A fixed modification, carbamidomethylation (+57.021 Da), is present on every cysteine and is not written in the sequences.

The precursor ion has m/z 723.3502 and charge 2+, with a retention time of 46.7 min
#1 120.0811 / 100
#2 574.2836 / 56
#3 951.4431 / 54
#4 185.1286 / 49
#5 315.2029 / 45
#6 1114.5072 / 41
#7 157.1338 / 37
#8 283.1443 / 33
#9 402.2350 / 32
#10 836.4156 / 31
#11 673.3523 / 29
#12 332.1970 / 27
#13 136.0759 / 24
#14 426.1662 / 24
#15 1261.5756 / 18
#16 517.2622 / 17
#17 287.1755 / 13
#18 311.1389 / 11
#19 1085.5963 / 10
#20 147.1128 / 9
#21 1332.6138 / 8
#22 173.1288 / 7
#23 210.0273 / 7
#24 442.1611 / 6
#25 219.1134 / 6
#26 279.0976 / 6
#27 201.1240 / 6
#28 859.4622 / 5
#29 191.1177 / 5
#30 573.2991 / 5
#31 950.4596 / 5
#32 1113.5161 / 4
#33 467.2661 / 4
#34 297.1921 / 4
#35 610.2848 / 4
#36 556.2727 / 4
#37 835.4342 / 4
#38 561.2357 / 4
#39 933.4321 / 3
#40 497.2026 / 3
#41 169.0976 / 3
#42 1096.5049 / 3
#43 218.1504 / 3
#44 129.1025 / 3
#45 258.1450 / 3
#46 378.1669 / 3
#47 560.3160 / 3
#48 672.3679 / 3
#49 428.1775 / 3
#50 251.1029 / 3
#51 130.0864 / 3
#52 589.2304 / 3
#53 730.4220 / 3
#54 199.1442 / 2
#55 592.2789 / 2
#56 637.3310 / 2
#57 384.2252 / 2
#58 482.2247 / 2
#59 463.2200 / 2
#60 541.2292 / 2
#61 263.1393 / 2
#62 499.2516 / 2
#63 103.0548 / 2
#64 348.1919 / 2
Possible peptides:
#1 LAFYDYVGN(+0.98)SPAK: almost certain
Modified residues: deamidation on N9 | Chemical formula: C68H96N14O21 | Calculated monoisotopic mass: 1444.6874 Da | Precursor error: -1.1 ppm | Share of listed intensity explained: 89% | Bonds covered: 12 of 12 | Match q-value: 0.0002 | Residues whose order the peaks leave open: none
Assigned peaks:
mz,ion
120.0811,imm. F
129.1025,y1-H2O
130.0864,y1-NH3
136.0759,imm. Y
147.1128,y1
157.1338,a2
169.0976,int PA
185.1286,b2
191.1177,int AF-CO
201.1240,y2-NH3
218.1504,y2
219.1134,int AF
251.1029,int YD-CO
263.1393,int YV
279.0976,int YD
283.1443,int FY-CO
297.1921,y3-H2O
311.1389,int FY
315.2029,y3
332.1970,b3
378.1669,int DYV
384.2252,y4-H2O
402.2350,y4
426.1662,int FYD
442.1611,int YDY
497.2026,int AFYD
499.2516,y5-H2O
517.2622,y5
541.2292,int YDYV
556.2727,y6-H2O
574.2836,y6
589.2304,int FYDY
592.2789,b5-H2O
610.2848,b5
673.3523,y7
836.4156,y8
933.4321,y9-H2O
951.4431,y9
1096.5049,y10-H2O
1114.5072,y10
1261.5756,y11
1332.6138,y12

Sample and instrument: Taxonomy: Synechocystis sp. PCC 6803 substr. GT-I. Recorded for this sample: strain: PCC 6803 substrain GT-I; material: cells; medium: BG-11; setting: turbidostat photobioreactor, artificial day-night light regime, 7% CO2. Proteolysis was carried out with trypsin. Which instrument and fragmentation? Q Exactive HF and HCD.